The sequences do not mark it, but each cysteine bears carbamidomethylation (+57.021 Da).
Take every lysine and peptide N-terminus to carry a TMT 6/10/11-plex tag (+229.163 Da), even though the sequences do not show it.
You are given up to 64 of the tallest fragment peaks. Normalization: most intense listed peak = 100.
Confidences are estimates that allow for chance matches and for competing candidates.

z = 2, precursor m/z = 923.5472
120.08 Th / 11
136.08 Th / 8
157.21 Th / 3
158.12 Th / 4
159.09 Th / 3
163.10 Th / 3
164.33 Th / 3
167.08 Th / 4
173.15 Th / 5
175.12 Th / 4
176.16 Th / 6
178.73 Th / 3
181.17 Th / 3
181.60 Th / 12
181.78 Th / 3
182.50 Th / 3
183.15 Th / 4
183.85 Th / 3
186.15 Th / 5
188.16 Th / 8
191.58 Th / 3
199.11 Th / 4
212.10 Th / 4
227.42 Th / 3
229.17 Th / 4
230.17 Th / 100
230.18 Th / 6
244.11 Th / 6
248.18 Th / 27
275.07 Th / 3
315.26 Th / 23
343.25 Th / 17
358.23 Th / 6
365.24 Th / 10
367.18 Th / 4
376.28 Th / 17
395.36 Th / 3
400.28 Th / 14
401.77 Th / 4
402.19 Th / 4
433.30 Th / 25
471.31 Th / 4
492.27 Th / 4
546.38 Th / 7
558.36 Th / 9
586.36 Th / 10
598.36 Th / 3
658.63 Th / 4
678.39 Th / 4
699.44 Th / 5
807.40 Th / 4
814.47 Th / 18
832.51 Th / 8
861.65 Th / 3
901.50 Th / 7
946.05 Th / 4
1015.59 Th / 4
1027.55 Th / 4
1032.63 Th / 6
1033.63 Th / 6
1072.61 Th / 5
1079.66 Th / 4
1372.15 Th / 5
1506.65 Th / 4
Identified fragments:
376.28  y1 +K
433.30  y2 +G
546.38  y3 +I
832.51  y6 +GTQ
1032.63  y8 +SL
343.25  b1 +I
400.28  b2 +G
586.36  b3 +W
699.44  b4 +L
814.47  b5 +D
901.50  b6 +S
315.26  a1
558.36  a3
159.09  W immonium
230.17  tag ion
1033.63  y8 13C
Candidate peptides:
  IGWLDSLGTQIGK	secure, 99%
Modified residues: only the fixed ones
Calculated monoisotopic mass: 1845.0766 Da
Mass error: +1.8 ppm
Matched intensity: 53%
Cleavages seen: 10 of 12
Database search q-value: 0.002
Protein: Voltage-gated inwardly rectifying potassium channel KCNH7 (Kcnh7, O54852)
Observed mass: 1845.080 Da
Residues the ladder does not order: G8-Q10

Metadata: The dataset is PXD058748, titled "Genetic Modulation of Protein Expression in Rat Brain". Source organism: Rattus norvegicus. Recorded for this sample: material: whole brain. Peptides were generated by digestion with trypsin. Instrument used: Orbitrap Fusion. Fragmentation used: HCD.